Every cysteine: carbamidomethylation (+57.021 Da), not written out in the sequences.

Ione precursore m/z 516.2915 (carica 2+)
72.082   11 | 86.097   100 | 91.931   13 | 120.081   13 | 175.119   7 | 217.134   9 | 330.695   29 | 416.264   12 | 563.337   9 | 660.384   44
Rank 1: (pyro)-QFLPFLQR
Probability correct: 0.99
Not ruled out: none close
Intensity explained: 86%
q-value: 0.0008
Source protein: Staphylococcal nuclease domain-containing protein 1 (Snd1, Q78PY7)
Protein positions: 516-523
Species: Mus musculus
Order not fixed by the main ion series: Q1-L3, L6-Q7
Fragment assignments: 175.119 y1; 416.264 y3; 563.337 y4; 660.384 y5; 330.695 y5++; 86.097 imm(L/I); 120.081 imm(F)

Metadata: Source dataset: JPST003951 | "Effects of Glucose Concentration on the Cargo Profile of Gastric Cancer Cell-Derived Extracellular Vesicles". Biological source: Mus musculus. Conditions of this sample: strain: GAN-KP gastric cancer cells; material: extracellular vesicles from conditioned medium. Digested with trypsin. Spectra from Q Exactive.